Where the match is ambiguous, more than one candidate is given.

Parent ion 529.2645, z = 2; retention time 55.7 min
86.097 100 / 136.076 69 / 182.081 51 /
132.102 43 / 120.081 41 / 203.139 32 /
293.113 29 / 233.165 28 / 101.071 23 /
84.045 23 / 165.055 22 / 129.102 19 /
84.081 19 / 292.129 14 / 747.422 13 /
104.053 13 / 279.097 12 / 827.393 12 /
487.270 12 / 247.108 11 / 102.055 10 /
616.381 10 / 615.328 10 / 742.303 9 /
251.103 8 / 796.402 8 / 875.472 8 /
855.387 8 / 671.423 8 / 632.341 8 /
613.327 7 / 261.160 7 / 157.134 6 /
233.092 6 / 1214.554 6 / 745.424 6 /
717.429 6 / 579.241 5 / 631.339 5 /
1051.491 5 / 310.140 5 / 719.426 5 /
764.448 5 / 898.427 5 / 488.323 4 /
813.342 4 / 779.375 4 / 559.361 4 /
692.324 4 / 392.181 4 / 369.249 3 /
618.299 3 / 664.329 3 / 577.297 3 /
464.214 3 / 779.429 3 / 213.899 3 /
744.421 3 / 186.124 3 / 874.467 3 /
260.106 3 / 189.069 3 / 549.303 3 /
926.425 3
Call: YDGKDYIAL, probability 0.50; YDGKDYLAL, probability 0.50
I/L variants: identical fragment masses.
Peak annotations (top candidate): imm. K-NH3 84.08; imm. L/I 86.10; y1 132.10; imm. Y 136.08; y2 203.14; a2 251.10; b2 279.10; internal DYI 392.18; b4 464.21; b5 579.24; b6 742.30; y7 779.43; a7 827.39; b7 855.39; a8 898.43; b8 926.43

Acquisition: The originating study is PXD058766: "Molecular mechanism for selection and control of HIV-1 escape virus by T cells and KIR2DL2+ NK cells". The study covers Homo sapiens and Human immunodeficiency virus 1. The workflow contained no protease digestion step. Which instrument? Q Exactive HF.